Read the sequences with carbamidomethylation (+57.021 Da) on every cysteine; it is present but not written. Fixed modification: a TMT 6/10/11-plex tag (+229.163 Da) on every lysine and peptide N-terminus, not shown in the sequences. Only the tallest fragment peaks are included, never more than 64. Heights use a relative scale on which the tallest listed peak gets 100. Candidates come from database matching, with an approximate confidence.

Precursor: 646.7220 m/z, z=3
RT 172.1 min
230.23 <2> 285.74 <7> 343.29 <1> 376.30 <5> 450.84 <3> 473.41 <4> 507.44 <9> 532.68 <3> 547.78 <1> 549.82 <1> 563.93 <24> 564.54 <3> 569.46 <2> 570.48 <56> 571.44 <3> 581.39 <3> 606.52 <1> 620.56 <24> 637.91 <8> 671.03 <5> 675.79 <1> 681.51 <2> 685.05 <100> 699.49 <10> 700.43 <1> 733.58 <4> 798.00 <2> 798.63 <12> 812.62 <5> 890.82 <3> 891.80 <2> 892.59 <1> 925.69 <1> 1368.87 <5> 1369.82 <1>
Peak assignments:
285.74,y3++
343.29,b1
376.30,y1
450.84,b6++
473.41,y2
507.44,b7++
532.68,y12+++
563.93,b8++
570.48,y3
571.44,y3 isotope
620.56,b9++
685.05,b10++
699.49,y4
700.43,y4 isotope
733.58,b11++
798.63,y12++
812.62,y5
925.69,y6
1368.87,b10
1369.82,b10 isotope
First choice: LGSFHELLLEPPK
Assignment confidence: 99%
Close rivals: none found
Calculated mass: 1937.1392 Da | Bond coverage: 8 of 12 | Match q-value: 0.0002 | Taxon: Homo sapiens | Observed mass: 1937.144 Da | Residues whose order the peaks leave open: G2-E6

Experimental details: The sample was sourced from Homo sapiens. Experimental condition: run type: fraction series; strain: Jurkat; material: cells; health: T-cell acute lymphoblastic leukemia cell line; time: 4 hours; tmt channels: vehicle (DMSO) x3, ALV1 1 µM, ALV2 1 µM; fraction: 20. Protein digestion was performed with trypsin. These are CID spectra acquired on Orbitrap Fusion Lumos. Fragments were measured at unit resolution, so match them within 0.5 m/z.